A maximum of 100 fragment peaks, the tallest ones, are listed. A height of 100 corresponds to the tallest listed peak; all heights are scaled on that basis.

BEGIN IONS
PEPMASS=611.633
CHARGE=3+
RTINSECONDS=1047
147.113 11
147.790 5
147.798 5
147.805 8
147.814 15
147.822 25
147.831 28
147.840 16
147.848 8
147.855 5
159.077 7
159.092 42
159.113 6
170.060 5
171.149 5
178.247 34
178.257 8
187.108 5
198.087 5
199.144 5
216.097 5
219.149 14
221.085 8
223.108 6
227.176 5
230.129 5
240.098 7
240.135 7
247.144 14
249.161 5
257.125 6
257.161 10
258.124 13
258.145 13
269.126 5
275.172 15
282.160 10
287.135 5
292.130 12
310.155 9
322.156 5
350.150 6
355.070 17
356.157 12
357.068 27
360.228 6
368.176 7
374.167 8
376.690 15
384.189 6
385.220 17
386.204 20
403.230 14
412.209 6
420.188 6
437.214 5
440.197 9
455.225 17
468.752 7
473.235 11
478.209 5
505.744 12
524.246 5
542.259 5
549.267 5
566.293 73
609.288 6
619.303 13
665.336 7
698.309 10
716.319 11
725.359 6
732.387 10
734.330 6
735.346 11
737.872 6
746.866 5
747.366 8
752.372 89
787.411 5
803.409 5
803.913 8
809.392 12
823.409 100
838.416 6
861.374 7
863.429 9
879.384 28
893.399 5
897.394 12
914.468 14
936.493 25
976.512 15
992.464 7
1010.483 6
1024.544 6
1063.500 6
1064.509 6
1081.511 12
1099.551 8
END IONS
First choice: ASQSVSSSYLAWYQQK
Confidence in the match: almost certain, 99%
Molecular formula: C82H121N21O27
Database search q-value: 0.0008
Measured neutral mass: 1831.877 Da
Assignments: y1 = 147.11 | b2 = 159.08 | Imm-W = 159.09 | int(SV-CO) = 159.11 | int(SV) = 187.11 | int(SQ-H2O) = 198.09 | int(SQ) = 216.10 | int(AW-CO) = 230.13 | int(QQ) = 257.13 | y2-H2O = 257.16 | int(AW) = 258.12 | y2-NH3 = 258.15 | b3-H2O = 269.13 | y2 = 275.17 | b3 = 287.14 | int(YQ) = 292.13 | int(WY-CO) = 322.16 | int(WY) = 350.15 | b4-H2O = 356.16 | y5-NH3^2+ = 368.18 | b4 = 374.17 | y5^2+ = 376.69 | y3-H2O = 385.22 | y3-NH3 = 386.20 | y3 = 403.23 | y6^2+ = 412.21 | int(YQQ) = 420.19 | b5-H2O = 455.23 | y7^2+ = 468.75 | b5 = 473.24 | int(WYQ) = 478.21 | b6-H2O = 542.26 | y4-NH3 = 549.27 | y4 = 566.29 | b8-H2O = 716.32 | b8 = 734.33 | y5-NH3 = 735.35 | y5 = 752.37 | y6 = 823.41 | b9-H2O = 879.38 | b9 = 897.39 | y7 = 936.49 | b10-H2O = 992.46 | b10 = 1010.48 | b11-H2O = 1063.50 | b11-H2O M+1 = 1064.51 | b11 = 1081.51 | y8 = 1099.55

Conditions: organism=Homo sapiens. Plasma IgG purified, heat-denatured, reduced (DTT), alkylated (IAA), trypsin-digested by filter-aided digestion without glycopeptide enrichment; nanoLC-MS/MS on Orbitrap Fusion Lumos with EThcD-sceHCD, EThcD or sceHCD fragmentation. For digestion, trypsin was used. MS/MS on Orbitrap Fusion Lumos, fragmentation by HCD.